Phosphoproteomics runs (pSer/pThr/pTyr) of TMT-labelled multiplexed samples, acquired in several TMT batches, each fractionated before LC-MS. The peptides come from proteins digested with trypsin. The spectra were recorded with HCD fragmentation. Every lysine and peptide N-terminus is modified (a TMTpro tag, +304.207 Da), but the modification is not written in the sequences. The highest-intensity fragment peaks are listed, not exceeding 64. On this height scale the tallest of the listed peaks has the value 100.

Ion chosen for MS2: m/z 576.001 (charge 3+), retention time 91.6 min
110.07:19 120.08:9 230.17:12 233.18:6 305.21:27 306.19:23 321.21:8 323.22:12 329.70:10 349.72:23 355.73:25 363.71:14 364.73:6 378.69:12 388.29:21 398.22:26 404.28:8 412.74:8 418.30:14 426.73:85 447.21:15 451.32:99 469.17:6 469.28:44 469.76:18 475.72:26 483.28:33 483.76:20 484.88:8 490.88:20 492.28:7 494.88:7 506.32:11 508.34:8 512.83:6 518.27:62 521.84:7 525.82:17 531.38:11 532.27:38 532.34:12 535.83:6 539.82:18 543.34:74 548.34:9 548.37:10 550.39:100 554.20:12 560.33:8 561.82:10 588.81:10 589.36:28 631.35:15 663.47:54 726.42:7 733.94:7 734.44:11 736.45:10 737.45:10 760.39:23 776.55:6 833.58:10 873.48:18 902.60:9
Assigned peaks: 451.32 (y(1)), 550.39 (y(2)), 663.47 (y(3)), 776.55 (y(4)), 833.58 (y(5)), 418.30 (b(1)), 532.34 (b(2)), 589.36 (b(3)), 726.42 (b(4)), 363.71 (b(4)^2), 447.21 (b(5)^2), 475.72 (b(6)^2), 532.27 (b(7)^2), 588.81 (b(8)^2), 902.60 (y(6)-H3PO4), 492.28 (y(6)-NH3^2), 398.22 (b(5)-H3PO4^2), 426.73 (b(6)-H3PO4^2), 483.28 (b(7)-H3PO4^2), 539.82 (b(8)-H3PO4^2), 543.34 (precursor-H3PO4^3), 110.07 (H immonium), 305.21 (tag ion)
Suggested sequence: LNGHS(+79.97)GLIVK
Chance of being right: 99%
PTMs: phosphorylation on S5 | Calculated mass: 1724.9836 Da | Matched intensity: 56% | Bonds covered: 9 of 9 | Order not shown by the fragments: none